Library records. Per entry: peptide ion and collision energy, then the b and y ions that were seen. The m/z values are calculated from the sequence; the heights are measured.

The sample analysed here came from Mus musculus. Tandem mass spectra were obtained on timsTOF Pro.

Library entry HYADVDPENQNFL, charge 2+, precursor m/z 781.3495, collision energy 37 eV
301.13 (I=298) = b2
372.17 (I=275) = b3
393.21 (I=205) = y3
487.19 (I=579) = b4
521.27 (I=281) = y4
586.26 (I=556) = b5
635.31 (I=357) = y5
701.29 (I=1000) = b6
798.34 (I=556) = b7
861.41 (I=269) = y7
927.38 (I=672) = b8
976.44 (I=316) = y8
1041.43 (I=251) = b9

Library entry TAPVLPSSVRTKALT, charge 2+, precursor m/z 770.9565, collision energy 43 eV
369.21 (I=292) = b4
432.28 (I=415) = y4
482.30 (I=742) = b5
533.33 (I=354) = y5
579.35 (I=197) = b6
689.43 (I=143) = y6
753.41 (I=197) = b8
788.50 (I=313) = y7
875.53 (I=510) = y8
962.56 (I=292) = y9
1059.62 (I=1000) = y10

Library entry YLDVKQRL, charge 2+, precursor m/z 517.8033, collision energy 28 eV
392.18 (I=238) = b3
416.26 (I=250) = y3
491.25 (I=65) = b4
544.36 (I=378) = y4
619.34 (I=79) = b5
643.42 (I=309) = y5
747.40 (I=54) = b6
758.45 (I=1000) = y6
871.54 (I=161) = y7

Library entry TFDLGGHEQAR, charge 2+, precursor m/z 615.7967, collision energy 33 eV
364.15 (I=885) = b3
374.21 (I=425) = y3
503.26 (I=309) = y4
591.28 (I=554) = b6
640.32 (I=489) = y5
697.34 (I=849) = y6
728.34 (I=684) = b7
754.36 (I=1000) = y7
867.44 (I=439) = y8
982.47 (I=935) = y9
985.44 (I=338) = b9

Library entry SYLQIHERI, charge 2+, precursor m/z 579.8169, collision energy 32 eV
364.19 (I=148) = b3
417.25 (I=148) = y3
492.25 (I=238) = b4
554.30 (I=941) = y4
605.33 (I=106) = b5
667.39 (I=619) = y5
742.39 (I=108) = b6
795.45 (I=1000) = y6
871.43 (I=53) = b7
908.53 (I=584) = y7
1027.53 (I=42) = b8
1071.59 (I=36) = y8